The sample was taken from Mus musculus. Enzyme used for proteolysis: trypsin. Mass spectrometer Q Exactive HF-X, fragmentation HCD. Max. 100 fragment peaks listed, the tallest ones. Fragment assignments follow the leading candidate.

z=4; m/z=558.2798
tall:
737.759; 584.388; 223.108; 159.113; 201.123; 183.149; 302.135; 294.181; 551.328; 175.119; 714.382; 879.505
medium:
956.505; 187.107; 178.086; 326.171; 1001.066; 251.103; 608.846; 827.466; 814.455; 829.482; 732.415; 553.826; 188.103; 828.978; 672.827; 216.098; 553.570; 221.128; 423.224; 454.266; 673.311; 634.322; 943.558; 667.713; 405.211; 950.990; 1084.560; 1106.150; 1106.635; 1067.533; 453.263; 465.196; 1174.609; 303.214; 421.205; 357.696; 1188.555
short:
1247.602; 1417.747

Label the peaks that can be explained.
y2 = 294.181 | y3 = 423.224 | y4 = 551.328 | y5 = 714.382 | y5++ = 357.696 | y6 = 827.466 | y7 = 956.505 | y8 = 1084.560 | y15++ = 950.990 | y15+++ = 634.322 | b2 = 216.098 | y3-H2O = 405.211 | y8-NH3 = 1067.533 | a2 = 188.103 | internal YKE = 421.205

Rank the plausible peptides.
NTNSETRETLQELYKEFK [confident, 99%]

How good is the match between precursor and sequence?
The deviation from the calculated m/z of 558.2801 is -0.6 ppm.